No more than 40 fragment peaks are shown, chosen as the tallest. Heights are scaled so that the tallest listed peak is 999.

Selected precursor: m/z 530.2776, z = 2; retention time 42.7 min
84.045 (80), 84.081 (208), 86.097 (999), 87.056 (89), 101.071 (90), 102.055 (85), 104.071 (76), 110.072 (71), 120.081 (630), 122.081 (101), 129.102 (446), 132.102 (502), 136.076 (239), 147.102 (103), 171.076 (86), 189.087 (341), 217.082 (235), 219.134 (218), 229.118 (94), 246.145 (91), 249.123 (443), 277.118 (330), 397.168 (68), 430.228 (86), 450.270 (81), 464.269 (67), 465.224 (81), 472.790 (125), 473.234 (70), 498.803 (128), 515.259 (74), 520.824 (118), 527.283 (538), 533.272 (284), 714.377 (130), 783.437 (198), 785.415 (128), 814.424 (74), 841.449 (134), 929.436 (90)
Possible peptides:
* FEKQPPSNL (near certain)
Modifications: none | Chemical formula: C48H74N12O15 | Theoretical neutral mass: 1058.5397 Da | Intensity explained: 60% | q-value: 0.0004
Annotated peaks:
86.097 immonium L/I
120.081 immonium F
527.283 y5
132.102 y1
249.123 a2
277.118 b2
533.272 b4
84.081 immonium K-NH3
783.437 y7
229.118 y2-NH3
246.145 y2
101.071 immonium Q
87.056 immonium N
430.228 y4
102.055 immonium E
84.045 immonium E-H2O
515.259 b4-H2O

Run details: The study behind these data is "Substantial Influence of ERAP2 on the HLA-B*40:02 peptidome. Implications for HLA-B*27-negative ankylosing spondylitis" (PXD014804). organism=Homo sapiens. HLA class I peptides immunopurified from 1x10^9 cells with W6/32 antibody, eluted with 1% TFA, 5 kDa filtered; Reprosil C18-Aqua capillary column, 180 min 7-40% acetonitrile gradient, Q Exactive Plus data-dependent MS/MS. Sample details: strain: HMy2.C1R transfected with HLA-B*40:02; material: B lymphoblastoid cells; extract: HLA class I-bound peptides (W6/32 immunoaffinity, acid elution). Measurement was carried out with no protease digestion. The fragments were produced by HCD.